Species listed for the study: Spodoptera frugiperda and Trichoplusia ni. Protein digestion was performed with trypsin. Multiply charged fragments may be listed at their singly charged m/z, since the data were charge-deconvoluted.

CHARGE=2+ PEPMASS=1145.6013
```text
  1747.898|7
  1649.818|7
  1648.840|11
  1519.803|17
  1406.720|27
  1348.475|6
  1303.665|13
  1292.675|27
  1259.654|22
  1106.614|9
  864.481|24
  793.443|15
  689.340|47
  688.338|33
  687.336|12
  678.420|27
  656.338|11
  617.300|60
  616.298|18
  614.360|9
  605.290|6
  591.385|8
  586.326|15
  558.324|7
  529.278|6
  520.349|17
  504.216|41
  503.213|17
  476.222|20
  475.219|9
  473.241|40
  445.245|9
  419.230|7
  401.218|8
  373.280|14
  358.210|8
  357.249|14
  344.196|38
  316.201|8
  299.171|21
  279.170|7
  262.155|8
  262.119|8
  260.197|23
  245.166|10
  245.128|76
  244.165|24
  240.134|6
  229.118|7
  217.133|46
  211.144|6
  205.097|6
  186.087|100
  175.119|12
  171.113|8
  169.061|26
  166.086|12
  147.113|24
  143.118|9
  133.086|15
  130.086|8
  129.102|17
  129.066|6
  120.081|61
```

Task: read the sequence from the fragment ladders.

A neutral mass of 2289.188 Da follows from the precursor at m/z 1145.6013 with charge 2+.

y-ion ladder, read starting at the C-terminus, from H2O plus a proton (19.018):
y1 147.113: +128.095 = K
y2 260.197: +113.084 = L/I
y3 373.280: +113.083 = L/I
y4 520.349: +147.069 = F
y5 591.385: +71.036 = A
y6 678.420: +87.035 = S
y7 793.443: +115.023 = D
y8 864.481: +71.038 = A
y10 1106.614: +242.133 = a gap that fits E + L/I, or K + N (order open)
y ion 1292.675: +186.061 = a gap that fits W, or A + D, or E + G (order open)
y ion 1406.720: +114.045 = N
y ion 1519.803: +113.083 = L/I
y ion 1648.840: +129.037 = E
y ion 1747.898: +99.058 = V
MH+ exceeds the last y ion by 542.30, corresponding to an unresolved gap

Reading the b ions from the N-terminus, with a proton (1.007) as the start:
b2 186.087: +185.080 = a gap that fits A + N, or G + Q (order open)
b3 299.171: +113.084 = L/I

Joining the ladders at b 299.171 and y 1747.898: 244.13 = a gap that fits F + P, or L/I + M (order open)

Reading, N- to C-terminus: [185.080]L[244.13]VELN[186.061][242.133]ADSAFLLK (unresolved stretches are given as masses). Mass does not tell L from I, so L stands for either.

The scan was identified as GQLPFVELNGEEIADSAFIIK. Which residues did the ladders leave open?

GQ weighs 185.080, for the gap of 185.080.
PF weighs 244.121, for the gap of 244.13.
GE weighs 186.064, for the gap of 186.061.
EI weighs 242.127, for the gap of 242.133.
The peptide's calculated mass is 2289.189 Da.

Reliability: confident, 99%
Peak annotations:
imm F: 120.081
y1-H2O: 129.102
y1-NH3: 130.086
y1: 147.113
b2-NH3: 169.061
b2: 186.087
y2: 260.197
b3: 299.171
internal PFV: 344.196
internal LPF: 358.210
y3: 373.280
internal SAFI: 419.230
internal PFVE: 473.241
y4: 520.349
internal PFVEL: 586.326
y5: 591.385
y6: 678.420
y7: 793.443
y8: 864.481
y10: 1106.614
y12: 1292.675
y13: 1406.720
y14: 1519.803
y15: 1648.840
y16: 1747.898